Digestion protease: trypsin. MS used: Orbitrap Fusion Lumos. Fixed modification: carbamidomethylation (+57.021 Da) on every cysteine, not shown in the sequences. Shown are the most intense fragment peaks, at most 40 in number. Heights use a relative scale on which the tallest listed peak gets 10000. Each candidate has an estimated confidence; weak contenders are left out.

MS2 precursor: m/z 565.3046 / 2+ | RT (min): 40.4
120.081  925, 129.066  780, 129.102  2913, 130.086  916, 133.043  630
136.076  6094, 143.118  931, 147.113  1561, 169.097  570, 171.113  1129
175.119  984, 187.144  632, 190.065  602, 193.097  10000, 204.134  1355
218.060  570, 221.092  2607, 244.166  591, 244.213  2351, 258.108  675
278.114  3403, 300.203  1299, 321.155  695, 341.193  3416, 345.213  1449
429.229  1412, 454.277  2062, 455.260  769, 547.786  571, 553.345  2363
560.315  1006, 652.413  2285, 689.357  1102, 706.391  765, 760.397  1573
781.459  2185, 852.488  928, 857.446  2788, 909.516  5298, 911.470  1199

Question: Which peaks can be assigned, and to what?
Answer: 129.066 -> int GA | 129.102 -> y1-H2O | 130.086 -> y1-NH3 | 136.076 -> imm Y | 147.113 -> y1 | 193.097 -> a2 | 204.134 -> y2 | 221.092 -> b2 | 258.108 -> int GAE | 278.114 -> b3 | 341.193 -> y3 | 454.277 -> y4 | 455.260 -> y9++ | 553.345 -> y5 | 652.413 -> y6 | 781.459 -> y7 | 852.488 -> y8 | 909.516 -> y9

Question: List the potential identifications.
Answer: GYGAEVVLHGK
Match probability: 99%
Next best: nothing close

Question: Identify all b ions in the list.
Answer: b2 and b3.